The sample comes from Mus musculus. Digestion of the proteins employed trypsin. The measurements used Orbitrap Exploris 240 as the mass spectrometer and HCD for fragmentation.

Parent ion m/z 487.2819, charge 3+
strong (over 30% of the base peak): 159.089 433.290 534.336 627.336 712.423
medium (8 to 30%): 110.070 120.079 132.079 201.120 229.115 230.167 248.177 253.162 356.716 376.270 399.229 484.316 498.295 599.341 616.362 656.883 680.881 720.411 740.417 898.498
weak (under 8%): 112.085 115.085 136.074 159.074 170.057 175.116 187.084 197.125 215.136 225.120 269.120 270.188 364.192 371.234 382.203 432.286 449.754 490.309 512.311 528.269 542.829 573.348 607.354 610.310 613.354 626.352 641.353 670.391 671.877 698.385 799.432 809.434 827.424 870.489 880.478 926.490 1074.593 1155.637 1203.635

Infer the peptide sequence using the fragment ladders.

With a charge of 3+, the precursor at m/z 487.2819 amounts to 1458.824 Da as a neutral molecule.

y ladder as read from the C-terminus, with water plus a proton (19.018) as the base:
y1 376.270: +357.252 = K(+229.16)
y2 433.290: +57.020 = G
y3 534.336: +101.046 = T
y4 720.411: +186.075 = W
MH+ minus the last y ion: 739.42 = a gap that this step does not resolve

Here is the b series, read from the N-terminus and starting from a proton (1.007):
b2 229.115: +228.108 = a gap consistent with D + L/I, or E + V, or M + P
b4 498.295: +269.180 = a gap consistent with L/I + R
b5 627.336: +129.041 = E
b6 740.417: +113.081 = L/I
b7 926.490: +186.073 = W
Step from the final b ion to the whole peptide (MH+ - H2O): 515.33 = a gap that this step does not resolve

These steps get as far as {228.108}{269.180}ELWTGK[+229.1629], leaving the gaps open. Leu and Ile weigh the same, so both are written L.

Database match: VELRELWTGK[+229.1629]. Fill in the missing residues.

228.108 = VE (calculated 228.111)
269.180 = LR (calculated 269.185)
Peptide mass: 1458.840 Da (calculated).

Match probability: 0.99
Ions assigned: immonium R-NH3 = 112.09, int TG = 159.07, immonium W = 159.09, a2 = 201.12, b2 = 229.12, tag ion = 230.17, int LR = 270.19, y1 = 376.27, int ELR = 399.23, y2 = 433.29, b4 = 498.30, int LREL = 512.31, int ELRE = 528.27, y3 = 534.34, a5 = 599.34, y8-H2O^2 = 607.35, b5-NH3 = 610.31, y8^2 = 616.36, b5 = 627.34, y9-H2O^2 = 671.88, y9^2 = 680.88, a6 = 712.42, y4 = 720.41, b6 = 740.42, a7 = 898.50, b7 = 926.49